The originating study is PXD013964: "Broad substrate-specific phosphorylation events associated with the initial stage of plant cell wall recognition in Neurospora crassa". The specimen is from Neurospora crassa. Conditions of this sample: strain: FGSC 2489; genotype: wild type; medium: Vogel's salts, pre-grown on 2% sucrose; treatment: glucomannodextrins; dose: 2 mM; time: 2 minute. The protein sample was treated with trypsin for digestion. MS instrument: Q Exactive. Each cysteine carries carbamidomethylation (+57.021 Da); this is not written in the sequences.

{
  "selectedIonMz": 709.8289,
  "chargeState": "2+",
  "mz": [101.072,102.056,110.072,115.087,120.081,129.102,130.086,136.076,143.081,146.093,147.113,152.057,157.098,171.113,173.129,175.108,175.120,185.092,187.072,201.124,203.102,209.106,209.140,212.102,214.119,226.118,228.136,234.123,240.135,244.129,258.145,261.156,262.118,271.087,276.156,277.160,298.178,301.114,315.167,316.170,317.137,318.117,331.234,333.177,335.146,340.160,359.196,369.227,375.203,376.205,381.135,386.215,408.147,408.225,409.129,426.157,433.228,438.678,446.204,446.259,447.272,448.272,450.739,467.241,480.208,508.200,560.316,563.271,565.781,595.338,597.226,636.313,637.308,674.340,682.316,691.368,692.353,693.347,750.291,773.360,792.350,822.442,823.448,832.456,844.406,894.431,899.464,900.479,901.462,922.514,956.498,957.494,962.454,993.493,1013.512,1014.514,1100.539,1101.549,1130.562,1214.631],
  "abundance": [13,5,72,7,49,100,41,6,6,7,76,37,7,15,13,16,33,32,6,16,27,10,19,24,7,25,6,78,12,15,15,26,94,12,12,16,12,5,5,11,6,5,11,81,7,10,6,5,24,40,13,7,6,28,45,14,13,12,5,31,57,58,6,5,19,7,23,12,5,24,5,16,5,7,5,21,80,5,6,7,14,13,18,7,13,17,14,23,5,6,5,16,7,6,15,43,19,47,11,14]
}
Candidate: QCHVGADGSVFNK
Reliability: 0.99
PTMs: only the fixed ones | Theoretical neutral mass: 1417.6408 Da | Explained intensity: 27% | Bond coverage: 6 of 12 | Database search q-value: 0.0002 | Protein's organism: Neurospora crassa | Neutral mass: 1417.643 Da
Annotated peaks: a1 101.07; immonium H 110.07; immonium F 120.08; y1-H2O 129.10; y1-NH3 130.09; y1 147.11; internal VGA 228.14; y2-NH3 244.13; y2 261.16; b2-H2O 271.09; internal GADG 301.11; b3-H2O 408.15; y3 408.23; b3-NH3 409.13; b3 426.16; b4-NH3 508.20; y11^2 565.78; b7-H2O 750.29; y9 894.43; y10 993.49; y11 1130.56